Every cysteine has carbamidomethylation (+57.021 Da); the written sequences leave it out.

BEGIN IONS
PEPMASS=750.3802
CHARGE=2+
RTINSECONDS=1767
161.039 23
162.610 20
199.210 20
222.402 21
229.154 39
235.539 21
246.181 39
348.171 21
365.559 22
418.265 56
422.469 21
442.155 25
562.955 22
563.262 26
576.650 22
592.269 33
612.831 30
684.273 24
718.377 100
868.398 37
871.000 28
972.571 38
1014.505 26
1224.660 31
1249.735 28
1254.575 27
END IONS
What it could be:
#1 M[Oxidation]QDHGVIAVDTAVK | 0.99
Mods: oxidation on M1
Calculated mass: 1498.7450 Da
Share of listed intensity explained: 57%
Backbone bonds with an ion: 7 of 13
Measured neutral mass: 1498.746 Da
Order taken from the database: M1-Q2, D3-H4, G5-V6, I7-A8, V9-D10, V13-K14
Peak identities: 229.154 y2-NH3, 246.181 y2, 418.265 y4, 592.269 b11²⁺, 612.831 y12²⁺, 684.273 b6, 718.377 prec-CH4SO²⁺, 868.398 b8, 972.571 y10, 1224.660 y12, 1254.575 b12

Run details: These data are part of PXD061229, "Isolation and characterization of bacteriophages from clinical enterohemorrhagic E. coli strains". Sample conditions: organism: Escherichia phage; strain: phi315; material: CsCl-purified phage particles; shiga toxin gene: absent. The protease used was trypsin. These are HCD spectra acquired on Orbitrap Fusion Lumos.